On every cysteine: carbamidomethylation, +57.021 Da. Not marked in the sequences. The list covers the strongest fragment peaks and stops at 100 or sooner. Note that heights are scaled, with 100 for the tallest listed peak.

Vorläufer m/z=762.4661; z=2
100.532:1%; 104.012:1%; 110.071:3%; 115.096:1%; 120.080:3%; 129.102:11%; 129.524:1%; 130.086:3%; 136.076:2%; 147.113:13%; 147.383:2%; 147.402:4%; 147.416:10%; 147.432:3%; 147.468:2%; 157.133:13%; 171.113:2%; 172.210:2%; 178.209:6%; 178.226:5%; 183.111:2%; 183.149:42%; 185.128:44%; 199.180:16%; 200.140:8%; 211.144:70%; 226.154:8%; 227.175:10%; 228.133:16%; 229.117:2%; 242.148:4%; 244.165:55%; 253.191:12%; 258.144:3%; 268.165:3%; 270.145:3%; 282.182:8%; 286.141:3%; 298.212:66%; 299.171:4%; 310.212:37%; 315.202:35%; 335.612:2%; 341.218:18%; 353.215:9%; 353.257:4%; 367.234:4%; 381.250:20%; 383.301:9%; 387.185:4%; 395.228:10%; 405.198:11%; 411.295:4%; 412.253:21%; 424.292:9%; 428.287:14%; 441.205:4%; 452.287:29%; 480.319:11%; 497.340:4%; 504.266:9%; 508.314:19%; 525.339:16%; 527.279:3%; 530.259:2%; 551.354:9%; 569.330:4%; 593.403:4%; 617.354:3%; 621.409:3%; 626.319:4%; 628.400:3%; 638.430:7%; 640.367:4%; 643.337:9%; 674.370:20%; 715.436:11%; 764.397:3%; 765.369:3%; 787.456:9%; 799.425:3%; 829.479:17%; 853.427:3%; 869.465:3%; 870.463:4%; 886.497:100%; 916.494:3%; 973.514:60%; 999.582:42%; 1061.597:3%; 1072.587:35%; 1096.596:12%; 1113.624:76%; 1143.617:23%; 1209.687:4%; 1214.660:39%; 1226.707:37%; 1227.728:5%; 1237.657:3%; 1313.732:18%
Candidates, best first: {"LAIINLGNSTVIAPK": "45%", "LALINLGNSTVIAPK": "45%"}
Mass alone cannot separate the I and L versions.
Neutral mass: 1522.918 Da
Peaks accounted for, taking the likeliest candidate:
- y1 +K, 147.11
- y2 +P, 244.17
- y3 +A, 315.20
- y4 +I, 428.29
- y6 +TV, 628.40
- y7 +S, 715.44
- y8 +N, 829.48
- y9 +G, 886.50
- y10 +L, 999.58
- y11 +N, 1113.62
- y12 +I, 1226.71
- b2 +LA, 185.13
- b3 +I, 298.21
- b4 +I, 411.30
- b5 +N, 525.34
- y1-H2O, 129.10
- y1-NH3, 130.09
- y2-H2O, 226.15
- y9-NH3, 869.47
- b5-NH3, 508.31
- a2, 157.13
- a4, 383.30
- a5, 497.34
- internal-LG, 171.11
- internal-II-CO, 199.18
- internal-IN-CO, 200.14
- internal-II, 227.18
- internal-IN, 228.13
- internal-IAP, 282.18
- internal-IIN, 341.22
- internal-VIAP, 381.25
- internal-AIIN, 412.25
- y12 13C, 1227.73

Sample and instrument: Recorded for this sample: run type: standard; material: synthetic tryptic peptide pool. Spectra were recorded on Orbitrap Fusion ETD using HCD fragmentation. Source: synthetic peptides.